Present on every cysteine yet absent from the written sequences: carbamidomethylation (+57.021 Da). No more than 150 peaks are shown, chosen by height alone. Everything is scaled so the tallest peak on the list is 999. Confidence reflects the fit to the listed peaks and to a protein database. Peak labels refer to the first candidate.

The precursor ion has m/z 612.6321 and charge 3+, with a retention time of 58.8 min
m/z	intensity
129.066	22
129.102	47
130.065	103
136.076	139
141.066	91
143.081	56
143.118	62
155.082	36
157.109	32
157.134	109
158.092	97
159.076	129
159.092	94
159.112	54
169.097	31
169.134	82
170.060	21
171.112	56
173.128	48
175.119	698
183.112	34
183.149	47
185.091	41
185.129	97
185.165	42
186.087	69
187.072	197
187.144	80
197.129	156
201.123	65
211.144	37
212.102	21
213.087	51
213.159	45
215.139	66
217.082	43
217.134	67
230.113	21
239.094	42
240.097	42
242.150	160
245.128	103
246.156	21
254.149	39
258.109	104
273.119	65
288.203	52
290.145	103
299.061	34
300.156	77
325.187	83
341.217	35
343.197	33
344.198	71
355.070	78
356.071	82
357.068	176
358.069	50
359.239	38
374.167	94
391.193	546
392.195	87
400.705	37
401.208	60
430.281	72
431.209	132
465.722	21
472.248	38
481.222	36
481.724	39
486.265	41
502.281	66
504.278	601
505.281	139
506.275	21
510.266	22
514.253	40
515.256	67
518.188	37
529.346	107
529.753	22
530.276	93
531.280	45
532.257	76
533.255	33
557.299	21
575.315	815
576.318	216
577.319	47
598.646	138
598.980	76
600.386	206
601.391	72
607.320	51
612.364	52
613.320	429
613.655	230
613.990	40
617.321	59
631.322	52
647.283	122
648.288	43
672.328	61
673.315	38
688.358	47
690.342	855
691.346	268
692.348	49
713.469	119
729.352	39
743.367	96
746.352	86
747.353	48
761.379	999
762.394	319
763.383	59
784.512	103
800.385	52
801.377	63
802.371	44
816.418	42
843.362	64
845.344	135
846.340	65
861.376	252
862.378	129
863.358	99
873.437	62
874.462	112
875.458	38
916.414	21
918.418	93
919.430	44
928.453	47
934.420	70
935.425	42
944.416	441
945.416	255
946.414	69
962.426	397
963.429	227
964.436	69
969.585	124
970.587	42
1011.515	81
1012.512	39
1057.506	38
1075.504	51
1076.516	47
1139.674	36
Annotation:
mz,ion
175.119,y1
290.145,y2
391.193,y3
504.278,y4
575.315,y5
690.342,y6
761.379,y7
874.462,y8
197.129,b2
344.198,b3
530.276,b4
631.322,b5
746.352,b6
861.376,b7
962.426,b8
1075.504,b9
157.109,y1-H2O
158.092,y1-NH3
273.119,y2-NH3
374.167,y3-NH3
486.265,y4-H2O
557.299,y5-H2O
672.328,y6-H2O
673.315,y6-NH3
743.367,y7-H2O
843.362,b7-H2O
944.416,b8-H2O
1057.506,b9-H2O
169.134,a2
502.281,a4
157.134,int(IA-CO)
159.076,int(AD-CO)
185.129,int(IA)
187.072,int(AD)
187.144,int(TI-CO)
215.139,int(TI)
217.082,int(TD)
217.134,int(PF-CO)
245.128,int(PF)
258.109,int(ADA)
300.156,int(IAD)
431.209,int(PFW)
518.188,int(WTDD)
532.257,int(PFWT)
647.283,int(PFWTD)
159.092,imm(W)
392.195,y3 13C
505.281,y4 13C
531.280,b4 13C
533.255,int(PFWT) 13C
576.318,y5 13C
577.319,y5 13C2
648.288,int(PFWTD) 13C
691.346,y6 13C
692.348,y6 13C2
747.353,b6 13C
862.378,b7 13C
875.458,y8 13C
945.416,b8-H2O 13C
946.414,b8-H2O 13C2
963.429,b8 13C
964.436,b8 13C2
1076.516,b9 13C
Peptide: VPFWTDDTIADALTDR (98%)
Precursor error: +0.4 ppm
Matched intensity: 63%
Neutral mass: 1834.874 Da
Order not fixed by the main ion series: V1-P2

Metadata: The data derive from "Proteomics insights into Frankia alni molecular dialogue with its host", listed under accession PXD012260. Sample from Frankia alni ACN14a. The sample: strain: ACN14a. The protein sample was treated with trypsin for digestion. MS used: Q Exactive.